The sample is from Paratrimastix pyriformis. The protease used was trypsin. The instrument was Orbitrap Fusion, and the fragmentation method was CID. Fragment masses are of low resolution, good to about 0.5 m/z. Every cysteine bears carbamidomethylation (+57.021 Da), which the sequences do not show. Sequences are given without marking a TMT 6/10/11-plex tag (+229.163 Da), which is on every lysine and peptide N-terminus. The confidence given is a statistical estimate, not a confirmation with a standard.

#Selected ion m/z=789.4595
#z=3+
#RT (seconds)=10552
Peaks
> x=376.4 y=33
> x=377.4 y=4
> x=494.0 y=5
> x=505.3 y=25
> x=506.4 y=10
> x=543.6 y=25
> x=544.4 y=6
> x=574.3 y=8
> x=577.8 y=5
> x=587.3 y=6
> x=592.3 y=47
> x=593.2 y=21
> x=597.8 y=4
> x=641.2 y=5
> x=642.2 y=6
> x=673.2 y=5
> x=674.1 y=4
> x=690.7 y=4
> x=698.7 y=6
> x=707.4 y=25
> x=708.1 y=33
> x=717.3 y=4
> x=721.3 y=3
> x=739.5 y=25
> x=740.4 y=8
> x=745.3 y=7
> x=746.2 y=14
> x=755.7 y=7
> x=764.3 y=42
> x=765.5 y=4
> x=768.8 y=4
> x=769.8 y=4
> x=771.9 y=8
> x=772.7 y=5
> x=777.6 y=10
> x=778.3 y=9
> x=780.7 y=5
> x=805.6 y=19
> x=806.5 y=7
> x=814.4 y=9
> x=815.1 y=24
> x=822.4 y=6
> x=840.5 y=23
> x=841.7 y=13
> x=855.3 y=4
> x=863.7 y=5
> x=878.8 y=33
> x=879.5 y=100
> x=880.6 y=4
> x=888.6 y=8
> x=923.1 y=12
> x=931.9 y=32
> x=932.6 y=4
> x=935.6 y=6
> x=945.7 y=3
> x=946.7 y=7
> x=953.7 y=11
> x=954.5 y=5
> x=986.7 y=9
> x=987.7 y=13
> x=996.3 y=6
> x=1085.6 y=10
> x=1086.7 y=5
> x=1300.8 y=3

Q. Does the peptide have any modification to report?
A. No, none.

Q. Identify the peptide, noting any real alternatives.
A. LLNDTSLVSQLLTFSEK
Chance of being right: 99%
Also possible: nothing close

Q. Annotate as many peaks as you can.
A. 376.4 y1 +K, 505.3 y2 +E, 592.3 y3 +S, 739.5 y4 +F, 840.5 y5 +T, 953.7 y6 +L, 986.7 b7, 1085.6 b8 +V, 543.6 b8^2, 1300.8 b10 +SQ, 707.4 b11^2 +L, 764.3 b12^2 +L, 814.4 b13^2 +T, 931.9 b15^2 +FS, 574.3 y3-18, 822.4 y5-18, 935.6 y6-18, 805.6 b13-18^2, 377.4 y1 isotope, 506.4 y2 isotope, 593.2 y3 isotope, 740.4 y4 isotope, 954.5 y6 isotope, 1086.7 b8 isotope